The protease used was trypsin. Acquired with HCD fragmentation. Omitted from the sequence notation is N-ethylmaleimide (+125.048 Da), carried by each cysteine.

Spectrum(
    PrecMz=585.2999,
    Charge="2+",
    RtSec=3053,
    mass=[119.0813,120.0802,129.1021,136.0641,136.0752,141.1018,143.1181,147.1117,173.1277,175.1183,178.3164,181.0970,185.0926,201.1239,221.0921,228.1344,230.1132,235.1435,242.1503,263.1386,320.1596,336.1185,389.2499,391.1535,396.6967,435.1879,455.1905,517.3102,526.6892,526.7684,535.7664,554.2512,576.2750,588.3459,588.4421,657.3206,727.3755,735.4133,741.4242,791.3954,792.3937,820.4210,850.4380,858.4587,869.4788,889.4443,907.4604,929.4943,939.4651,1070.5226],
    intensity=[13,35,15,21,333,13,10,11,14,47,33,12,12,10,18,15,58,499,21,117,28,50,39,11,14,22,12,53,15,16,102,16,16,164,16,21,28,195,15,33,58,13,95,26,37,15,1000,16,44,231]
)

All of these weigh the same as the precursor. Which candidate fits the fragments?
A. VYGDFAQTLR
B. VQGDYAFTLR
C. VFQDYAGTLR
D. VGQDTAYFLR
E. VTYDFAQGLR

It is A, VYGDFAQTLR.

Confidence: 99%
Ions assigned:
120.0802,immonium F
136.0752,immonium Y
175.1183,y(1)
221.0921,internal YG
230.1132,internal QT
235.1435,a(2)
263.1386,b(2)
320.1596,b(3)
336.1185,internal YGD
389.2499,y(3)
435.1879,b(4)
517.3102,y(4)
535.7664,y(9)^2+
588.3459,y(5)
735.4133,y(6)
850.4380,y(7)
889.4443,y(8)-H2O
907.4604,y(8)
1070.5226,y(9)